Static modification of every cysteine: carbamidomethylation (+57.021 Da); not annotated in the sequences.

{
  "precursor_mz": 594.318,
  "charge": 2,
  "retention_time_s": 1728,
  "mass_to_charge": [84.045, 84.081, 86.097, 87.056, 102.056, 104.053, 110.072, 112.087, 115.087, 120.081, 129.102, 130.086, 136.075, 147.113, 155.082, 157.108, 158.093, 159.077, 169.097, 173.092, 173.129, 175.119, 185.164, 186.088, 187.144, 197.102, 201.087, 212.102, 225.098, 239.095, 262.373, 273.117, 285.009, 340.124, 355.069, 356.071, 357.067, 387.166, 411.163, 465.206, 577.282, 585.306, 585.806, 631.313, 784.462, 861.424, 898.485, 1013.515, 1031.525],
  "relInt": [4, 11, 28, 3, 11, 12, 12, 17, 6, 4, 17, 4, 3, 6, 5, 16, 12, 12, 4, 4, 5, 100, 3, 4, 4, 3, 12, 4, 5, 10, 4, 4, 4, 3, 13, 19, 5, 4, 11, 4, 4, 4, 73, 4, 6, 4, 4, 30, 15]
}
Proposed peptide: RGLVMGVANDR
Conf.: almost certain
Modifications: none
Monoisotopic mass: 1186.6241 Da
Matched intensity: 62%
Bond coverage: 6 of 10
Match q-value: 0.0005
Protein match: Enoyl-[acyl-carrier-protein] reductase [NADH] (Pden_1651, A1B2K4)
Taxon: Paracoccus denitrificans
Order taken from the database: G2-L3, V4-M5, G6-A8
Annotation: 175.119 = y1+; 631.313 = y6+; 861.424 = y8+; 1031.525 = y10+; 784.462 = b8+; 898.485 = b9+; 1013.515 = b10+; 157.108 = y1-H2O+; 158.093 = y1-NH3+; 273.117 = y2-NH3+; 387.166 = y3-NH3+; 197.102 = b2-NH3+; 585.306 = parent-H2O++; 585.806 = parent-NH3++; 186.088 = int AN; 86.097 = imm L/I; 87.056 = imm N; 104.053 = imm M; 112.087 = imm R-NH3

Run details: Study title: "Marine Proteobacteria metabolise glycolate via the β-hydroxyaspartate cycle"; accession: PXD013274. In terms of species, the sample is from Paracoccus denitrificans PD1222. The sample: strain: PD1222; material: cells; time: mid-exponential phase; extract: SDS lysate, tryptic peptides (SP3). The protease used was trypsin. The measurements were made on Q Exactive.